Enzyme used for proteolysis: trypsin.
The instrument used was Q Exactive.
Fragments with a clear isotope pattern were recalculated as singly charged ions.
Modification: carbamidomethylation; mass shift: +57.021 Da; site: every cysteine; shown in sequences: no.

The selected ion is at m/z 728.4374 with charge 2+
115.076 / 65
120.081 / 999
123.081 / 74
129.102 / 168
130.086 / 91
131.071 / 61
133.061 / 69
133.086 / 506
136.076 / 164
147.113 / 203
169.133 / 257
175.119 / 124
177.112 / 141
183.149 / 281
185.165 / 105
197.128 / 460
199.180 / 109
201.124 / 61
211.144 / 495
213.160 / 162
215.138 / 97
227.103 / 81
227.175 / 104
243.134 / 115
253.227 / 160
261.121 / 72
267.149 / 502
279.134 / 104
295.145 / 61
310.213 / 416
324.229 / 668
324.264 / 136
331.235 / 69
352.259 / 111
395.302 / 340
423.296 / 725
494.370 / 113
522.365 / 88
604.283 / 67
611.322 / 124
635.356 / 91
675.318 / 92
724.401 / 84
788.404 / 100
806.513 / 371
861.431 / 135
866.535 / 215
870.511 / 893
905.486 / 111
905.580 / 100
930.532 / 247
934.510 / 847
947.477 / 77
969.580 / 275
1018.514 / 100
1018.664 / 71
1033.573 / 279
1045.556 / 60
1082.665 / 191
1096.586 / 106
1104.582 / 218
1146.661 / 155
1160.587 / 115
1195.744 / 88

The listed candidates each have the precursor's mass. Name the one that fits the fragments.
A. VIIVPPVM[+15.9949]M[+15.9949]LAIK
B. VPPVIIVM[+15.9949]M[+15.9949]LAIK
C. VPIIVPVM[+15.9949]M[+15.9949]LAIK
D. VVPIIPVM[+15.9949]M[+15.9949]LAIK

C; VPIIVPVM[+15.9949]M[+15.9949]LAIK.

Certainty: 99%
Labelled peaks: 870.511 -> y8-CH4SO; 934.510 -> y8; 423.296 -> b4; 324.229 -> PII internal; 197.128 -> b2; 310.213 -> b3; 395.302 -> a4; 1033.573 -> y9; 969.580 -> y9-CH4SO; 169.133 -> a2; 147.113 -> y1; 1082.665 -> y10-CH4SO; 129.102 -> y1-H2O; 1146.661 -> y10; 494.370 -> a5; 675.318 -> PVM[+15.9949]M[+15.9949]LA internal; 130.086 -> y1-NH3; 1195.744 -> y11-CH4SO; 522.365 -> b5; 331.235 -> y3; 604.283 -> PVM[+15.9949]M[+15.9949]L internal